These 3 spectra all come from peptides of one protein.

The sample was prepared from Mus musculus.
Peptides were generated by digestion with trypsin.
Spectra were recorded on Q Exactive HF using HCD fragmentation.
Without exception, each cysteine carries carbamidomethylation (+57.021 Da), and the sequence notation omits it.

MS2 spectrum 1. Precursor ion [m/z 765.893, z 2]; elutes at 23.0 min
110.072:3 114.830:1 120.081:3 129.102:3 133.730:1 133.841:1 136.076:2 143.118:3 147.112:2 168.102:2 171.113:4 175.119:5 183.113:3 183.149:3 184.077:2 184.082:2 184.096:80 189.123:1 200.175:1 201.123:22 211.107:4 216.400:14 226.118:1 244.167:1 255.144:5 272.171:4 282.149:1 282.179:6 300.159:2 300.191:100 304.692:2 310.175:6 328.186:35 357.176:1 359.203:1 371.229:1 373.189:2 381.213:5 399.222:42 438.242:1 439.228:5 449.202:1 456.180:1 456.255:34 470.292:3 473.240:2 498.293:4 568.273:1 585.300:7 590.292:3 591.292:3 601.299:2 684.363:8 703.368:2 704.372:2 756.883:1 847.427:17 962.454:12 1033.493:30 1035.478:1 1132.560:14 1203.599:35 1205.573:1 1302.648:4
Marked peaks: y1 175.119, y2 272.171, y3 359.203, y4 456.255, y5 585.300, y8 962.454, y9 1033.493, y10 1132.560, y11 1203.599, b2 328.186, b3 399.222, b4 498.293, y2-NH3 255.144, y4-H2O 438.242, y4-NH3 439.228, y5-NH3 568.273, b2-H2O 310.175, b3-H2O 381.213, a1 201.123, a2 300.191, a3 371.229, precursor-H2O^2+ 756.883, VA-CO internal 143.118, VA internal 171.113, AVAD internal 357.176, VADY internal 449.202, Imm-Y 136.076
Matches:
  K[Succinyl]VAVADYVEPSPR (near certain)

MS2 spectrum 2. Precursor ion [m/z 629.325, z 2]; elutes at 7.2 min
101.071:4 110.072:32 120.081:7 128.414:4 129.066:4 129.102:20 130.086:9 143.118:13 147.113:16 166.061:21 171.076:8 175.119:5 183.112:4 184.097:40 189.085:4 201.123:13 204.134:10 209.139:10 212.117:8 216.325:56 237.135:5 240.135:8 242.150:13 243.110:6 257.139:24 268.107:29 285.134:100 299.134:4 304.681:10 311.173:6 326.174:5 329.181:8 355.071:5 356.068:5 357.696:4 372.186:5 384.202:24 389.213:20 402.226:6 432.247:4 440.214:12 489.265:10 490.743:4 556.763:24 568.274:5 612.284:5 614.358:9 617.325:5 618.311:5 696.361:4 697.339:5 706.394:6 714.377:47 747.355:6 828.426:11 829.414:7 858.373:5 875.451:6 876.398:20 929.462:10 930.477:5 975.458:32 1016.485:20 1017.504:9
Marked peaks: y1 147.113, y3 389.213, y4 617.325, y5 714.377, y5^2+ 357.696, y6 828.426, y7 929.462, y8 1016.485, b2 129.066, b3 242.150, b4 329.181, y1-H2O 129.102, y1-NH3 130.086, y3-NH3 372.186, b4-H2O 311.173, a2 101.071, NPK[Succinyl] internal 440.214, PK[Succinyl]NQ internal 568.274
Matches:
  AGISTNPK[Succinyl]NQK (near certain)

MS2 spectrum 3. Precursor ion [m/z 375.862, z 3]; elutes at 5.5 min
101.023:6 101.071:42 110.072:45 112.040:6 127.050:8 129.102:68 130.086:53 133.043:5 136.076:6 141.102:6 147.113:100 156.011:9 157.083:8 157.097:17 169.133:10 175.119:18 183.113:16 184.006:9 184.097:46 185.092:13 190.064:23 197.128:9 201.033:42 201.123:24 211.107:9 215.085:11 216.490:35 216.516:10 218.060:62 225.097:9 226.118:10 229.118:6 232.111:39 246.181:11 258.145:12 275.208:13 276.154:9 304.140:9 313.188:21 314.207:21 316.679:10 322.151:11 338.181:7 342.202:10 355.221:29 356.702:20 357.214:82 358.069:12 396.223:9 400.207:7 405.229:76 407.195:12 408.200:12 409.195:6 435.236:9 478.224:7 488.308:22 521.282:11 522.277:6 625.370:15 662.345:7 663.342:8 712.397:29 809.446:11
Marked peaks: y1 147.113, y3 488.308, y4 625.370, y4^2+ 313.188, y5 712.397, y5^2+ 356.702, y6 809.446, y6^2+ 405.229, b2 218.060, y1-H2O 129.102, y1-NH3 130.086, y2-H2O 357.214, y6-H2O^2+ 396.223, a2 190.064, PSH-H2O internal 304.140, PSH internal 322.151, SHI internal 338.181, PSHI internal 435.236, PSHIK[Succinyl] internal 663.342, Imm-H 110.072, Imm-C(cam) 133.043
Matches:
  GCVPSHIK[Succinyl]K (near certain)

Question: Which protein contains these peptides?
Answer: Thioredoxin reductase 2, mitochondrial (Txnrd2, Q9JLT4).

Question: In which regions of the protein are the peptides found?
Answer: KVAVADYVEPSPR (64-76), GCVPSHIKK (278-286), AGISTNPKNQK (330-340).

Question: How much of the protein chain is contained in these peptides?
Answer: The covered part amounts to 33 of 524 residues (6%).